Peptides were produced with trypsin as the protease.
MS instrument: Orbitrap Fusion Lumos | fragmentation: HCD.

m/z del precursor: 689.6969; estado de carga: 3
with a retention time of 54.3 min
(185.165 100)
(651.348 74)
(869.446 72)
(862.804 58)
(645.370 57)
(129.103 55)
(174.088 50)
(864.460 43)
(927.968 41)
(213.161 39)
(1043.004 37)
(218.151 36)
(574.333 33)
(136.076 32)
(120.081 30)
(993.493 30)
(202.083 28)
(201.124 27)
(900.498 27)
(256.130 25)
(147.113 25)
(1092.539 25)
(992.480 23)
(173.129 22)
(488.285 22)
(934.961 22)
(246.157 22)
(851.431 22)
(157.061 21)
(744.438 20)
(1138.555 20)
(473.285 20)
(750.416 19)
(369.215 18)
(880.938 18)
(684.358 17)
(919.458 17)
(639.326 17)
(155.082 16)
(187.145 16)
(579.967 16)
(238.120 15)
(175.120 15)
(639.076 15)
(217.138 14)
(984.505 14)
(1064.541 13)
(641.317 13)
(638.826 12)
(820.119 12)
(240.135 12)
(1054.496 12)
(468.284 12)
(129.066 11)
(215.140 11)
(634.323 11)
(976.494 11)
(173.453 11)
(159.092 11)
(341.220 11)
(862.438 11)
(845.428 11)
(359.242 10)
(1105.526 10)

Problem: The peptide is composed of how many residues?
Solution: Number of residues: 18.

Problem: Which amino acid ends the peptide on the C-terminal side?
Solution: Lysine, i.e. K.

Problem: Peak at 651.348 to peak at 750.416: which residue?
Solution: The two peaks differ by 99.068; this matches valine (V), residue mass 99.068.

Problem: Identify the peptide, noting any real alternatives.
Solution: VLDEKLGFTAENVYNQVK (prob. 0.99)

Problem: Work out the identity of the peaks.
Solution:
immonium F 120.08
y1-H2O 129.10
immonium Y 136.08
y1 147.11
a2 185.17
b2 213.16
b7-H2O^2+ 369.22
y4 488.29
y5-NH3 634.32
y5 651.35
y6 750.42
y7 864.46
y16-NH3^2+ 919.46
y16^2+ 927.97
y17^2+ 984.51
y9 1064.54